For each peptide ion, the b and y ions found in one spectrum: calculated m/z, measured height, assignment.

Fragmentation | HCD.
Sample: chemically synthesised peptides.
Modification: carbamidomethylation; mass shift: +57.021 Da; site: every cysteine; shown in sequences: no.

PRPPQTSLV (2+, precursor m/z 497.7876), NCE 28
118.086|288 <y1>
231.170|247 <y2>
254.161|639 <b2>
288.666|124 <b5²⁺>
318.202|51 <y3>
339.190|206 <b6²⁺>
382.706|412 <b7²⁺>
419.250|21 <y4>
439.248|577 <b8²⁺>
576.325|268 <b5>
644.361|41 <y6>
677.373|999 <b6>
741.414|628 <y7>
764.405|618 <b7>
877.489|484 <b8>
897.515|31 <y8>

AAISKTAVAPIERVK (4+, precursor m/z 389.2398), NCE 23
143.081|230 <b2>
147.113|20 <y1>
247.825|10 <y6³⁺>
256.166|20 <b3>
322.708|20 <y5²⁺>
343.198|30 <b4>
371.235|799 <y6²⁺>
402.282|20 <y3>
404.587|60 <y11³⁺>
406.753|200 <y7²⁺>
433.598|320 <y12³⁺>
456.287|60 <y8²⁺>
471.293|999 <b5>
491.806|40 <y9²⁺>
494.972|400 <y14³⁺>
531.325|100 <y4>
542.330|130 <y10²⁺>
572.340|30 <b6>
606.377|60 <y11²⁺>
643.377|20 <b7>
644.409|70 <y5>
649.893|150 <y12²⁺>
741.462|180 <y6>
742.446|90 <b8>
812.499|30 <y7>

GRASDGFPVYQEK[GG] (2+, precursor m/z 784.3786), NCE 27
261.156|460 <y1>
390.198|240 <y2>
487.226|190 <b5>
518.257|210 <y3>
681.320|390 <y4>
691.316|999 <b7>
755.868|230 <y12²⁺>
877.441|659 <y6>
887.437|719 <b9>
1050.500|729 <b10>
1081.531|100 <y8>
1178.559|569 <b11>
1307.601|539 <b12>